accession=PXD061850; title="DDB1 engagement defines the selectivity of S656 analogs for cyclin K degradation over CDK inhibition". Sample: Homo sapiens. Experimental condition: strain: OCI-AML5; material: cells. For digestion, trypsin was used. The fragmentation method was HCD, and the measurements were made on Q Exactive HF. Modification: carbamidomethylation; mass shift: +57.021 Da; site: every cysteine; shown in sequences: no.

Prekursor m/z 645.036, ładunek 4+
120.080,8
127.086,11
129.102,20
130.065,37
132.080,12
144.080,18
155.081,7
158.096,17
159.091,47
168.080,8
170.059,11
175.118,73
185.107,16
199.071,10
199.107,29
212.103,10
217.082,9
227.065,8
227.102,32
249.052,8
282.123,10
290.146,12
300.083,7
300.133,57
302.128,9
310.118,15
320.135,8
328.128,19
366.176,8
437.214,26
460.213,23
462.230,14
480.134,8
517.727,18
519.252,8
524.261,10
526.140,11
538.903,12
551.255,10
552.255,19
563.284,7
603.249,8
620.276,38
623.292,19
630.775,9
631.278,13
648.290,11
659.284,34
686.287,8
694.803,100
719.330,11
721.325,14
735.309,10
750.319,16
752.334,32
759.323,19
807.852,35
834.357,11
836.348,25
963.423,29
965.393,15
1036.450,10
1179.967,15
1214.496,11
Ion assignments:
y1 +R 175.12
y2 +D 290.15
y4 +AT 462.23
y5 +G 519.25
y6 +E 648.29
y8²⁺ +RD 460.21
y9²⁺ +D 517.73
y13²⁺ 694.80
y14²⁺ +E 759.32
y15²⁺ +P 807.85
y15³⁺ 538.90
b4 552.26
b5 +A 623.29
b6 +E 752.33
b8 +PN 963.42
y13-NH3²⁺ 686.29
y14-H2O²⁺ 750.32
a4 524.26
internal GP-CO 127.09
internal GP 155.08
internal TD-H2O 199.07
internal EP-CO 199.11
internal PN 212.10
internal TD 217.08
internal EP 227.10
internal DLH 366.18
internal DLHA 437.21
imm(W) 159.09
Assignment: WDLHAEPNPEAGPEDRDEGATDR
Confidence: confident
Could also be: none found
Molecular formula: C107H157N33O42 | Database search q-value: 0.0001 | Taxon: Homo sapiens